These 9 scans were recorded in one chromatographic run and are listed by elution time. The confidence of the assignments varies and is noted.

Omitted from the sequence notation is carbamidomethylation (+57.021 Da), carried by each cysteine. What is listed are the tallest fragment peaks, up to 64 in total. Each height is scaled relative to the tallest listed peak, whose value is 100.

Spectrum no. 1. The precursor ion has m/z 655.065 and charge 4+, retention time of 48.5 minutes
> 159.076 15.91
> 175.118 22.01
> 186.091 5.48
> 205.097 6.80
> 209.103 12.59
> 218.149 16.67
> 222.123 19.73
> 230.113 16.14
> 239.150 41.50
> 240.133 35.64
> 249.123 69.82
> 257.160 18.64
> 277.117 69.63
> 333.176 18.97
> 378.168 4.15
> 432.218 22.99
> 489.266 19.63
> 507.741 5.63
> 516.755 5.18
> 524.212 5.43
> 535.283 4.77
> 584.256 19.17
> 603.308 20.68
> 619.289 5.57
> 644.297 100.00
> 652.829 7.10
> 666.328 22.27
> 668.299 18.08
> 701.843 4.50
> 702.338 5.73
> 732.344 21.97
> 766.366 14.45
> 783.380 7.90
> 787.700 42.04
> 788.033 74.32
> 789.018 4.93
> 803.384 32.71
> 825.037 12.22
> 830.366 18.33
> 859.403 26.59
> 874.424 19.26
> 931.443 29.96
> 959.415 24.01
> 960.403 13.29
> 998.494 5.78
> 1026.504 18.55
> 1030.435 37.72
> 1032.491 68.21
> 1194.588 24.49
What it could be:
1. KQPVMRPSDATAPAHAEADPDQER (prob. 90%)
Marked peaks:
> 159.076 15.91 = n/a
> 175.118 22.01 = y1
> 186.091 5.48 = n/a
> 205.097 6.80 = n/a
> 209.103 12.59 = n/a
> 218.149 16.67 = n/a
> 222.123 19.73 = n/a
> 230.113 16.14 = n/a
> 239.150 41.50 = b2-H2O
> 240.133 35.64 = b2-NH3
> 249.123 69.82 = n/a
> 257.160 18.64 = b2
> 277.117 69.63 = n/a
> 333.176 18.97 = n/a
> 378.168 4.15 = n/a
> 432.218 22.99 = y3
> 489.266 19.63 = n/a
> 507.741 5.63 = n/a
> 516.755 5.18 = n/a
> 524.212 5.43 = n/a
> 535.283 4.77 = n/a
> 584.256 19.17 = y10 2+
> 603.308 20.68 = n/a
> 619.289 5.57 = n/a
> 644.297 100.00 = y5
> 652.829 7.10 = n/a
> 666.328 22.27 = n/a
> 668.299 18.08 = y12 2+
> 701.843 4.50 = n/a
> 702.338 5.73 = n/a
> 732.344 21.97 = n/a
> 766.366 14.45 = n/a
> 783.380 7.90 = n/a
> 787.700 42.04 = y22 3+
> 788.033 74.32 = y22 3+ 13C
> 789.018 4.93 = n/a
> 803.384 32.71 = n/a
> 825.037 12.22 = n/a
> 830.366 18.33 = y7
> 859.403 26.59 = n/a
> 874.424 19.26 = n/a
> 931.443 29.96 = n/a
> 959.415 24.01 = y8
> 960.403 13.29 = n/a
> 998.494 5.78 = n/a
> 1026.504 18.55 = n/a
> 1030.435 37.72 = y9
> 1032.491 68.21 = n/a
> 1194.588 24.49 = b11-NH3
Likely interfering peptide: FETGAAENGVDAK [z=2] - y2 218.149, b2 277.117, y3 333.176, b3 378.168, y5 489.266, y6 603.308, y8 803.384, y9 874.424, y10 931.443, y11 1032.491

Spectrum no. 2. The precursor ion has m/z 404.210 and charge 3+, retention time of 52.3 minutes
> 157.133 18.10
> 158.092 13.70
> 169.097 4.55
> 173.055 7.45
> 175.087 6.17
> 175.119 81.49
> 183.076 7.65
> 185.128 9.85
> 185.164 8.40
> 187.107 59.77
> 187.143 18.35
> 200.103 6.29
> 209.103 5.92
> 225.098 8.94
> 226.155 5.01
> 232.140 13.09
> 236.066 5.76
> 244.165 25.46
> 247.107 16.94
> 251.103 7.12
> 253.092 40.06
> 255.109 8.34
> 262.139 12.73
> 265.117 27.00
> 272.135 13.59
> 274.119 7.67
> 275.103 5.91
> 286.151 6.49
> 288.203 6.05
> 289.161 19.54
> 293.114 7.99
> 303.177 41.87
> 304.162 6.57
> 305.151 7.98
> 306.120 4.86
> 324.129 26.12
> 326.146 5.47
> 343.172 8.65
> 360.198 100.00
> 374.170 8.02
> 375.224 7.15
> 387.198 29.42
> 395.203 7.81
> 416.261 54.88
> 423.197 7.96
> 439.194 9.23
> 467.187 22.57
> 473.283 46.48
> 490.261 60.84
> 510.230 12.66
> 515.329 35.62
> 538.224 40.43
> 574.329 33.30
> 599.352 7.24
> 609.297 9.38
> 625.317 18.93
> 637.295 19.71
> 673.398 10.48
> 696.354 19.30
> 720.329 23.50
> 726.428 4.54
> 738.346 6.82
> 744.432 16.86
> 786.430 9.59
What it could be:
1. DVDHAVTLANR (prob. 99%)
Marked peaks:
> 157.133 18.10 = int LA-CO
> 158.092 13.70 = y1-NH3
> 169.097 4.55 = n/a
> 173.055 7.45 = n/a
> 175.087 6.17 = n/a
> 175.119 81.49 = y1
> 183.076 7.65 = n/a
> 185.128 9.85 = int LA
> 185.164 8.40 = n/a
> 187.107 59.77 = a2
> 187.143 18.35 = n/a
> 200.103 6.29 = n/a
> 209.103 5.92 = int HA
> 225.098 8.94 = int DH-CO
> 226.155 5.01 = n/a
> 232.140 13.09 = n/a
> 236.066 5.76 = n/a
> 244.165 25.46 = n/a
> 247.107 16.94 = n/a
> 251.103 7.12 = n/a
> 253.092 40.06 = int DH
> 255.109 8.34 = n/a
> 262.139 12.73 = n/a
> 265.117 27.00 = n/a
> 272.135 13.59 = y2-NH3
> 274.119 7.67 = n/a
> 275.103 5.91 = n/a
> 286.151 6.49 = n/a
> 288.203 6.05 = n/a
> 289.161 19.54 = y2
> 293.114 7.99 = n/a
> 303.177 41.87 = n/a
> 304.162 6.57 = n/a
> 305.151 7.98 = n/a
> 306.120 4.86 = n/a
> 324.129 26.12 = int DHA
> 326.146 5.47 = n/a
> 343.172 8.65 = y3-NH3
> 360.198 100.00 = y3
> 374.170 8.02 = n/a
> 375.224 7.15 = n/a
> 387.198 29.42 = n/a
> 395.203 7.81 = n/a
> 416.261 54.88 = n/a
> 423.197 7.96 = int VDHA
> 439.194 9.23 = a4
> 467.187 22.57 = b4
> 473.283 46.48 = y4
> 490.261 60.84 = n/a
> 510.230 12.66 = a5
> 515.329 35.62 = n/a
> 538.224 40.43 = b5
> 574.329 33.30 = y5
> 599.352 7.24 = n/a
> 609.297 9.38 = a6
> 625.317 18.93 = n/a
> 637.295 19.71 = b6
> 673.398 10.48 = y6
> 696.354 19.30 = n/a
> 720.329 23.50 = b7-H2O
> 726.428 4.54 = y7-H2O
> 738.346 6.82 = b7
> 744.432 16.86 = y7
> 786.430 9.59 = n/a

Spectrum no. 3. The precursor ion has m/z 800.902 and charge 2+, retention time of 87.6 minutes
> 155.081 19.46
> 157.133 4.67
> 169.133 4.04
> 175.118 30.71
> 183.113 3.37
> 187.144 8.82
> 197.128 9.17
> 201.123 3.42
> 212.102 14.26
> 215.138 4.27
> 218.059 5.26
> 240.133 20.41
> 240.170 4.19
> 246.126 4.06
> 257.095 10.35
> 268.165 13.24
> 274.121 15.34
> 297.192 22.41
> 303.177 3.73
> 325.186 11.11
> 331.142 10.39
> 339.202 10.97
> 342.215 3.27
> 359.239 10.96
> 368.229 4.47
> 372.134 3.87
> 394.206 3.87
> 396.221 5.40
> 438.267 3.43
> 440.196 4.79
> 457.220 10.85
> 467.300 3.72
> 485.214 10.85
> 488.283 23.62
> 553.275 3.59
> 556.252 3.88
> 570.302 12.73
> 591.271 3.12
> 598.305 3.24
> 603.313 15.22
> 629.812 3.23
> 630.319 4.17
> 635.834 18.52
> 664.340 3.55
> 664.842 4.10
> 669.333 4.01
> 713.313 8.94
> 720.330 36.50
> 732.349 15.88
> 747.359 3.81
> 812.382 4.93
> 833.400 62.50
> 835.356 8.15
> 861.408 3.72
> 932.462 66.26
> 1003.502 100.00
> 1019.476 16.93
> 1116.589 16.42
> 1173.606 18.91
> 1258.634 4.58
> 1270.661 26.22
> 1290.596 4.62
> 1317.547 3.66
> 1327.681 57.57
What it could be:
1. LCGPGLAVTEDEALR (prob. 99%)
Marked peaks:
> 155.081 19.46 = int GP
> 157.133 4.67 = n/a
> 169.133 4.04 = n/a
> 175.118 30.71 = y1
> 183.113 3.37 = int VT-H2O
> 187.144 8.82 = n/a
> 197.128 9.17 = n/a
> 201.123 3.42 = int VT
> 212.102 14.26 = int GPG
> 215.138 4.27 = n/a
> 218.059 5.26 = int CG
> 240.133 20.41 = n/a
> 240.170 4.19 = n/a
> 246.126 4.06 = a2
> 257.095 10.35 = n/a
> 268.165 13.24 = int PGL
> 274.121 15.34 = b2
> 297.192 22.41 = n/a
> 303.177 3.73 = n/a
> 325.186 11.11 = int GPGL
> 331.142 10.39 = b3
> 339.202 10.97 = int PGLA
> 342.215 3.27 = y3-NH3
> 359.239 10.96 = y3
> 368.229 4.47 = n/a
> 372.134 3.87 = int CGPG
> 394.206 3.87 = n/a
> 396.221 5.40 = n/a
> 438.267 3.43 = int PGLAV
> 440.196 4.79 = n/a
> 457.220 10.85 = a5
> 467.300 3.72 = n/a
> 485.214 10.85 = b5
> 488.283 23.62 = y4
> 553.275 3.59 = n/a
> 556.252 3.88 = n/a
> 570.302 12.73 = a6
> 591.271 3.12 = n/a
> 598.305 3.24 = b6
> 603.313 15.22 = y5
> 629.812 3.23 = n/a
> 630.319 4.17 = n/a
> 635.834 18.52 = y12 2+
> 664.340 3.55 = y13 2+
> 664.842 4.10 = y13 2+ 13C
> 669.333 4.01 = b7
> 713.313 8.94 = n/a
> 720.330 36.50 = n/a
> 732.349 15.88 = y6
> 747.359 3.81 = n/a
> 812.382 4.93 = n/a
> 833.400 62.50 = y7
> 835.356 8.15 = n/a
> 861.408 3.72 = n/a
> 932.462 66.26 = y8
> 1003.502 100.00 = y9
> 1019.476 16.93 = n/a
> 1116.589 16.42 = y10
> 1173.606 18.91 = y11
> 1258.634 4.58 = n/a
> 1270.661 26.22 = y12
> 1290.596 4.62 = n/a
> 1317.547 3.66 = n/a
> 1327.681 57.57 = y13

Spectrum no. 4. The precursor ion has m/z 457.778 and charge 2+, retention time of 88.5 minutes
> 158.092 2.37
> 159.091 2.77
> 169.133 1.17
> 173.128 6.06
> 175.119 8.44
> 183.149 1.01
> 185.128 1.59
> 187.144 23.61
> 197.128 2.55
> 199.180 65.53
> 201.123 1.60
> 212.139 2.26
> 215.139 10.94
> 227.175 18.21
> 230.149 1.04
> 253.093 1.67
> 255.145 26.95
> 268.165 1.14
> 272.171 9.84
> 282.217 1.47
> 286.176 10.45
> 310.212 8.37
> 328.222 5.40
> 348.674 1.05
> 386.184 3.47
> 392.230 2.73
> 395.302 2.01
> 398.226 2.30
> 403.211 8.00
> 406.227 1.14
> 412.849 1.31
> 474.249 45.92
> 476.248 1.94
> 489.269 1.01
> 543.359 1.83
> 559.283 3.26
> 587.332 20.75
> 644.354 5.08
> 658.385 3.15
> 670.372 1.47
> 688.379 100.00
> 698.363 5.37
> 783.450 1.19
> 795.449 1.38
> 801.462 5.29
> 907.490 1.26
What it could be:
1. LITIAMPR (prob. 99%)
Marked peaks:
> 158.092 2.37 = y1-NH3
> 159.091 2.77 = n/a
> 169.133 1.17 = n/a
> 173.128 6.06 = n/a
> 175.119 8.44 = y1
> 183.149 1.01 = n/a
> 185.128 1.59 = int IA
> 187.144 23.61 = int IT-CO
> 197.128 2.55 = int IT-H2O
> 199.180 65.53 = a2
> 201.123 1.60 = n/a
> 212.139 2.26 = n/a
> 215.139 10.94 = int IT
> 227.175 18.21 = b2
> 230.149 1.04 = n/a
> 253.093 1.67 = n/a
> 255.145 26.95 = y2-NH3
> 268.165 1.14 = int TIA-H2O
> 272.171 9.84 = y2
> 282.217 1.47 = n/a
> 286.176 10.45 = int TIA
> 310.212 8.37 = b3-H2O
> 328.222 5.40 = b3
> 348.674 1.05 = n/a
> 386.184 3.47 = y3-NH3
> 392.230 2.73 = y7-H2O 2+
> 395.302 2.01 = n/a
> 398.226 2.30 = n/a
> 403.211 8.00 = y3
> 406.227 1.14 = n/a
> 412.849 1.31 = n/a
> 474.249 45.92 = y4
> 476.248 1.94 = n/a
> 489.269 1.01 = n/a
> 543.359 1.83 = n/a
> 559.283 3.26 = n/a
> 587.332 20.75 = y5
> 644.354 5.08 = n/a
> 658.385 3.15 = n/a
> 670.372 1.47 = y6-H2O
> 688.379 100.00 = y6
> 698.363 5.37 = n/a
> 783.450 1.19 = y7-H2O
> 795.449 1.38 = n/a
> 801.462 5.29 = y7
> 907.490 1.26 = n/a

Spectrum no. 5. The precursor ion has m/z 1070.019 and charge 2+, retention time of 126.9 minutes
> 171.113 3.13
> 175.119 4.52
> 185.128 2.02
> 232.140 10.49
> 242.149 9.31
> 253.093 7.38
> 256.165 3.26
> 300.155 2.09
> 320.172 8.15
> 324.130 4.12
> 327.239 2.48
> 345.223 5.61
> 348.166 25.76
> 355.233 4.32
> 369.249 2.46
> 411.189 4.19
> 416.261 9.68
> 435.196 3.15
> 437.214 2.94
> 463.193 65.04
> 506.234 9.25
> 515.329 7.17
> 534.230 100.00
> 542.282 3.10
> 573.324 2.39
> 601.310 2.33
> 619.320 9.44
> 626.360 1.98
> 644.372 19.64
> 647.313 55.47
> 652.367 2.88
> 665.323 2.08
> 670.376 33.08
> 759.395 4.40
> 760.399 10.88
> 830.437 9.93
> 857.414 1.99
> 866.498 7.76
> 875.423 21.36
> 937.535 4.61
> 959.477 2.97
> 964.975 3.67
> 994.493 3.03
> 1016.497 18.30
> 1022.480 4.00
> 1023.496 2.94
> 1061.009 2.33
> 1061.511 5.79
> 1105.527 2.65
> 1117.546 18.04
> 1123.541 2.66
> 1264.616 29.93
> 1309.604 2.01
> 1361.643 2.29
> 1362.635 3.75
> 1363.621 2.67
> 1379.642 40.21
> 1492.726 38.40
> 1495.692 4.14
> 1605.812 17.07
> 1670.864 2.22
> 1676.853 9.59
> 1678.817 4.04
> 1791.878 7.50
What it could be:
1. (pyro)-QVHDALLDFTGEADEVALGR (prob. 99%)
Marked peaks:
> 171.113 3.13 = n/a
> 175.119 4.52 = y1
> 185.128 2.02 = int AL
> 232.140 10.49 = y2
> 242.149 9.31 = n/a
> 253.093 7.38 = int HD
> 256.165 3.26 = n/a
> 300.155 2.09 = int DAL
> 320.172 8.15 = a3
> 324.130 4.12 = int HDA
> 327.239 2.48 = n/a
> 345.223 5.61 = y3
> 348.166 25.76 = b3
> 355.233 4.32 = n/a
> 369.249 2.46 = n/a
> 411.189 4.19 = n/a
> 416.261 9.68 = y4
> 435.196 3.15 = a4
> 437.214 2.94 = int HDAL
> 463.193 65.04 = b4
> 506.234 9.25 = a5
> 515.329 7.17 = y5
> 534.230 100.00 = b5
> 542.282 3.10 = n/a
> 573.324 2.39 = n/a
> 601.310 2.33 = n/a
> 619.320 9.44 = a6
> 626.360 1.98 = y6-H2O
> 644.372 19.64 = y6
> 647.313 55.47 = b6
> 652.367 2.88 = n/a
> 665.323 2.08 = n/a
> 670.376 33.08 = n/a
> 759.395 4.40 = y7
> 760.399 10.88 = b7
> 830.437 9.93 = y8
> 857.414 1.99 = b8-H2O
> 866.498 7.76 = n/a
> 875.423 21.36 = b8
> 937.535 4.61 = n/a
> 959.477 2.97 = y9
> 964.975 3.67 = y18 2+
> 994.493 3.03 = n/a
> 1016.497 18.30 = y10
> 1022.480 4.00 = n/a
> 1023.496 2.94 = n/a
> 1061.009 2.33 = prec-H2O 2+
> 1061.511 5.79 = prec-NH3 2+
> 1105.527 2.65 = b10-H2O
> 1117.546 18.04 = y11
> 1123.541 2.66 = b10
> 1264.616 29.93 = y12
> 1309.604 2.01 = b12
> 1361.643 2.29 = y13-H2O
> 1362.635 3.75 = b13-H2O
> 1363.621 2.67 = b13-NH3
> 1379.642 40.21 = y13
> 1492.726 38.40 = y14
> 1495.692 4.14 = n/a
> 1605.812 17.07 = y15
> 1670.864 2.22 = n/a
> 1676.853 9.59 = y16
> 1678.817 4.04 = n/a
> 1791.878 7.50 = y17
Likely interfering peptide: VAALLSGDVDFIAPVPPTDLK [z=2] - b2 171.113, b3 242.149, b4 355.233, y5 573.324, y6 670.376, y8 866.498, y9 937.535, y16 1670.864

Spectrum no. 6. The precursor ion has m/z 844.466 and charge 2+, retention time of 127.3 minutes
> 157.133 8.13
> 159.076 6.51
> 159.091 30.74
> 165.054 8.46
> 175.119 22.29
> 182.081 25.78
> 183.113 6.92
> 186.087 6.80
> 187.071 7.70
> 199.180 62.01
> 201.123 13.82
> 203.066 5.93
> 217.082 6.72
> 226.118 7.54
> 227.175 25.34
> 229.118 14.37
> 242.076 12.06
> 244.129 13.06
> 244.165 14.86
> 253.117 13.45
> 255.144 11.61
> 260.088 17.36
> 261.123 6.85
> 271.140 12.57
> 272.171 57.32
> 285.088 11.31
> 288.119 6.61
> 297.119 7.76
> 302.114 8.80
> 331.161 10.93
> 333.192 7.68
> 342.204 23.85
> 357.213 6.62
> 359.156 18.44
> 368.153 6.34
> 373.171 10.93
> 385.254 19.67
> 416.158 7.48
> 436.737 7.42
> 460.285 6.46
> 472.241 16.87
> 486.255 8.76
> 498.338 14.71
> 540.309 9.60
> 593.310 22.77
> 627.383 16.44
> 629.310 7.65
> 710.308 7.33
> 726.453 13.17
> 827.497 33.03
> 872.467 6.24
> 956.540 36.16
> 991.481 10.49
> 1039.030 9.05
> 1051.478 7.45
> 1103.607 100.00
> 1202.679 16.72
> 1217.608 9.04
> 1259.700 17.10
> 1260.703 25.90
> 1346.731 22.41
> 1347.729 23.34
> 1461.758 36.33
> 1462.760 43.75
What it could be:
1. LLDSGVFETVELIPR (prob. 99%)
Marked peaks:
> 157.133 8.13 = n/a
> 159.076 6.51 = n/a
> 159.091 30.74 = n/a
> 165.054 8.46 = n/a
> 175.119 22.29 = y1
> 182.081 25.78 = n/a
> 183.113 6.92 = int TV-H2O
> 186.087 6.80 = n/a
> 187.071 7.70 = n/a
> 199.180 62.01 = a2
> 201.123 13.82 = int TV
> 203.066 5.93 = int DS
> 217.082 6.72 = n/a
> 226.118 7.54 = int SGV-H2O
> 227.175 25.34 = b2
> 229.118 14.37 = int LD
> 242.076 12.06 = int DSG-H2O
> 244.129 13.06 = int SGV
> 244.165 14.86 = n/a
> 253.117 13.45 = n/a
> 255.144 11.61 = y2-NH3
> 260.088 17.36 = int DSG
> 261.123 6.85 = n/a
> 271.140 12.57 = n/a
> 272.171 57.32 = y2
> 285.088 11.31 = n/a
> 288.119 6.61 = n/a
> 297.119 7.76 = n/a
> 302.114 8.80 = n/a
> 331.161 10.93 = n/a
> 333.192 7.68 = n/a
> 342.204 23.85 = b3
> 357.213 6.62 = n/a
> 359.156 18.44 = int DSGV
> 368.153 6.34 = n/a
> 373.171 10.93 = int LDSG
> 385.254 19.67 = y3
> 416.158 7.48 = n/a
> 436.737 7.42 = n/a
> 460.285 6.46 = n/a
> 472.241 16.87 = n/a
> 486.255 8.76 = b5
> 498.338 14.71 = y4
> 540.309 9.60 = n/a
> 593.310 22.77 = n/a
> 627.383 16.44 = y5
> 629.310 7.65 = n/a
> 710.308 7.33 = n/a
> 726.453 13.17 = y6
> 827.497 33.03 = y7
> 872.467 6.24 = n/a
> 956.540 36.16 = y8
> 991.481 10.49 = n/a
> 1039.030 9.05 = n/a
> 1051.478 7.45 = n/a
> 1103.607 100.00 = y9
> 1202.679 16.72 = y10
> 1217.608 9.04 = n/a
> 1259.700 17.10 = y11
> 1260.703 25.90 = y11 13C
> 1346.731 22.41 = y12
> 1347.729 23.34 = y12 13C
> 1461.758 36.33 = y13
> 1462.760 43.75 = y13 13C

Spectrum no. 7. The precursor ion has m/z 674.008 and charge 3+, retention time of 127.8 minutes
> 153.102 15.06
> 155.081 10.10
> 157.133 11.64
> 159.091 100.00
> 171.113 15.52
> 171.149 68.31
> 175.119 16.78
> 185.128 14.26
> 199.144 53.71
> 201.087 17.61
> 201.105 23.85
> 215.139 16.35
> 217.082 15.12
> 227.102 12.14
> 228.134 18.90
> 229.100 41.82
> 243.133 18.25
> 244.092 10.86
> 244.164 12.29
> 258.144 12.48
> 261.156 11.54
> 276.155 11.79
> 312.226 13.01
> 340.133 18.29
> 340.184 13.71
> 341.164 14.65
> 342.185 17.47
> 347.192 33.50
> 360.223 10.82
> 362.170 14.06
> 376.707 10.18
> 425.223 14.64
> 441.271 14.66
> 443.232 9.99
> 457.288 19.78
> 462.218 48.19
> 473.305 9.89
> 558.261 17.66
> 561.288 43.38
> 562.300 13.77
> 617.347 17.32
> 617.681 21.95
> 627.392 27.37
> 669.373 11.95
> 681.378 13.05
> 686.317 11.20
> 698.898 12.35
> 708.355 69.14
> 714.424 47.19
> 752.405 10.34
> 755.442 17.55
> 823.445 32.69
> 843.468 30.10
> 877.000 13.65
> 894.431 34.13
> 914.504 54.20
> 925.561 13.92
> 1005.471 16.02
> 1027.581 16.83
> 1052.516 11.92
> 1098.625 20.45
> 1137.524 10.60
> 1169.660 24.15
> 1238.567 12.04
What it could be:
1. VVIEPMLTDQWFVDAEK (prob. 99%)
Marked peaks:
> 153.102 15.06 = n/a
> 155.081 10.10 = n/a
> 157.133 11.64 = n/a
> 159.091 100.00 = imm. W
> 171.113 15.52 = n/a
> 171.149 68.31 = a2
> 175.119 16.78 = n/a
> 185.128 14.26 = n/a
> 199.144 53.71 = b2
> 201.087 17.61 = n/a
> 201.105 23.85 = n/a
> 215.139 16.35 = n/a
> 217.082 15.12 = n/a
> 227.102 12.14 = n/a
> 228.134 18.90 = n/a
> 229.100 41.82 = n/a
> 243.133 18.25 = n/a
> 244.092 10.86 = n/a
> 244.164 12.29 = n/a
> 258.144 12.48 = y2-H2O
> 261.156 11.54 = n/a
> 276.155 11.79 = y2
> 312.226 13.01 = b3
> 340.133 18.29 = n/a
> 340.184 13.71 = int IEP
> 341.164 14.65 = n/a
> 342.185 17.47 = int PML
> 347.192 33.50 = y3
> 360.223 10.82 = n/a
> 362.170 14.06 = int FVD
> 376.707 10.18 = n/a
> 425.223 14.64 = n/a
> 441.271 14.66 = b4
> 443.232 9.99 = int PMLT
> 457.288 19.78 = n/a
> 462.218 48.19 = y4
> 473.305 9.89 = n/a
> 558.261 17.66 = int PMLTD
> 561.288 43.38 = y5
> 562.300 13.77 = n/a
> 617.347 17.32 = n/a
> 617.681 21.95 = n/a
> 627.392 27.37 = n/a
> 669.373 11.95 = n/a
> 681.378 13.05 = n/a
> 686.317 11.20 = int PMLTDQ
> 698.898 12.35 = n/a
> 708.355 69.14 = y6
> 714.424 47.19 = n/a
> 752.405 10.34 = n/a
> 755.442 17.55 = n/a
> 823.445 32.69 = n/a
> 843.468 30.10 = n/a
> 877.000 13.65 = n/a
> 894.431 34.13 = y7
> 914.504 54.20 = n/a
> 925.561 13.92 = n/a
> 1005.471 16.02 = y8-NH3
> 1027.581 16.83 = n/a
> 1052.516 11.92 = n/a
> 1098.625 20.45 = n/a
> 1137.524 10.60 = y9
> 1169.660 24.15 = n/a
> 1238.567 12.04 = y10

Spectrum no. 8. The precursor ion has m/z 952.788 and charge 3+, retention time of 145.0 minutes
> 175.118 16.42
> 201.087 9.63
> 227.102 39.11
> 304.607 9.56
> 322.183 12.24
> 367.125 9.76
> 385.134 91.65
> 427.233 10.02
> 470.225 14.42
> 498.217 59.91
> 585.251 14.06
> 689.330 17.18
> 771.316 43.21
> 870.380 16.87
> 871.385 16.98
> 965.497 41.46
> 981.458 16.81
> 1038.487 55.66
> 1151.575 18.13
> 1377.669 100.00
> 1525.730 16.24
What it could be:
1. (pyro)-QGTDLSDAVLFTTFPELGSTAEEAAFR (prob. 90%)
Marked peaks:
> 175.118 16.42 = y1
> 201.087 9.63 = int AE
> 227.102 39.11 = int PE
> 304.607 9.56 = n/a
> 322.183 12.24 = y2
> 367.125 9.76 = b4-H2O
> 385.134 91.65 = b4
> 427.233 10.02 = n/a
> 470.225 14.42 = a5
> 498.217 59.91 = b5
> 585.251 14.06 = b6
> 689.330 17.18 = y13 2+
> 771.316 43.21 = b8
> 870.380 16.87 = b9
> 871.385 16.98 = b9 13C
> 965.497 41.46 = n/a
> 981.458 16.81 = y9
> 1038.487 55.66 = y10
> 1151.575 18.13 = y11
> 1377.669 100.00 = y13
> 1525.730 16.24 = n/a

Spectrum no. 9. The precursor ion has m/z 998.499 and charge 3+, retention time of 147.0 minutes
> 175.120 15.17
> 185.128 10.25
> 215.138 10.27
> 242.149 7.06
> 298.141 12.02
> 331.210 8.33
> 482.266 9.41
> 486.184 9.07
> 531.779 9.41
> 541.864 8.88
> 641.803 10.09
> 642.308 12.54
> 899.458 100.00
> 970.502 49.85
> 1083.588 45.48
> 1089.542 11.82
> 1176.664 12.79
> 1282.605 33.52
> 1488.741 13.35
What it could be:
1. AGEQFEAHDLLALAEDSLLAPLDAEAQR (prob. 60%)
Marked peaks:
> 175.120 15.17 = y1
> 185.128 10.25 = int LA
> 215.138 10.27 = n/a
> 242.149 7.06 = n/a
> 298.141 12.02 = n/a
> 331.210 8.33 = n/a
> 482.266 9.41 = n/a
> 486.184 9.07 = n/a
> 531.779 9.41 = n/a
> 541.864 8.88 = n/a
> 641.803 10.09 = b12 2+
> 642.308 12.54 = b12 2+ 13C
> 899.458 100.00 = y8
> 970.502 49.85 = y9
> 1083.588 45.48 = y10
> 1089.542 11.82 = n/a
> 1176.664 12.79 = n/a
> 1282.605 33.52 = b12
> 1488.741 13.35 = n/a

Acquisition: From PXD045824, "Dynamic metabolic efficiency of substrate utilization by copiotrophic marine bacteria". Species listed for the study: Alteromonas macleodii and Ruegeria pomeroyi DSS-3. Proteolytic enzyme: trypsin. Instrument: Orbitrap Fusion.